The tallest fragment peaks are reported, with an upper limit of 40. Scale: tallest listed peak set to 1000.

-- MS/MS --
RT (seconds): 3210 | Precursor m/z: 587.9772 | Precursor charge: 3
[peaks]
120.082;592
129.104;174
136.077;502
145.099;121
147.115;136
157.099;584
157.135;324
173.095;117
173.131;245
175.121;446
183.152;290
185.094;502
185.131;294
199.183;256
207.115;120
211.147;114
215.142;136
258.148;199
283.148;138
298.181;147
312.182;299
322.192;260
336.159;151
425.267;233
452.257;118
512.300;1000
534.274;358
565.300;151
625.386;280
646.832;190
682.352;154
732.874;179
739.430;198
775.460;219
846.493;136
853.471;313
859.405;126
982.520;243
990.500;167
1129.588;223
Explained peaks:
- 175.12: y1 +R
- 312.18: y2 +H
- 425.27: y3 +L
- 512.30: y4 +S
- 625.39: y5 +L
- 739.43: y6 +N
- 853.47: y7 +N
- 982.52: y8 +E
- 1129.59: y9 +F
- 565.30: y9²⁺
- 646.83: y10²⁺ +Y
- 682.35: y11²⁺ +A
- 732.87: y12²⁺ +T
- 185.09: b2 +SP
- 298.18: b3 +I
- 452.26: b5-H2O
- 157.10: a2
- 145.10: internal TA-CO
- 173.10: internal TA
- 183.15: internal PI-CO
- 211.15: internal PI
- 215.14: internal IT
- 336.16: internal TAY
- 120.08: F immonium
- 136.08: Y immonium
Shortlist:
#1 SPITAYFENNLSLHR, 99%
Modifications: none
Chemical formula: C79H120N22O24
Theoretical neutral mass: 1760.8846 Da
Mass error: +14.3 ppm
Matched intensity: 70%
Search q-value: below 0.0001
Source protein: Ribosome biogenesis GTPase YqeH (yqeH, A0AB35FXV2)
Organism: Leuconostoc gelidum
Precursor neutral mass: 1760.910 Da

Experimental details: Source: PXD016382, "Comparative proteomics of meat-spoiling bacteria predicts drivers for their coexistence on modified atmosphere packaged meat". Proteins were proteolysed with trypsin. Spectra were acquired by HCD fragmentation; the instrument was Q Exactive HF-X.